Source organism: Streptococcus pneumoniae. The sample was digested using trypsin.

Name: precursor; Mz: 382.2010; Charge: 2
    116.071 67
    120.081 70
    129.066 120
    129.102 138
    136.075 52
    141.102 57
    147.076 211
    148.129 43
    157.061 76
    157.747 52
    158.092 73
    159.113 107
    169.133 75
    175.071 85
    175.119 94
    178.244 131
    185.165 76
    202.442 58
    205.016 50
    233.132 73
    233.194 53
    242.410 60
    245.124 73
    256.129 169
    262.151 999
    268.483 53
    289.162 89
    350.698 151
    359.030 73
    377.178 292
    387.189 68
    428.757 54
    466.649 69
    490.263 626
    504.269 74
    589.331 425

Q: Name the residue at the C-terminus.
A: Arginine [R].

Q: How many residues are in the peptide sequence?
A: The peptide has 7 residues.

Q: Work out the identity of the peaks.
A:
175.119 → y1 +R
262.151 → y2 +S
377.178 → y3 +D
490.263 → y4 +I
589.331 → y5 +V
175.071 → b2 +SS
158.092 → y1-NH3
245.124 → y2-NH3
157.061 → b2-H2O
256.129 → b3-H2O
147.076 → a2

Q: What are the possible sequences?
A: SSVIDSR
Chance of being right: 0.99
Competing matches: n/a

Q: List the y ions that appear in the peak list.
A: y1, y2, y3, y4 and y5.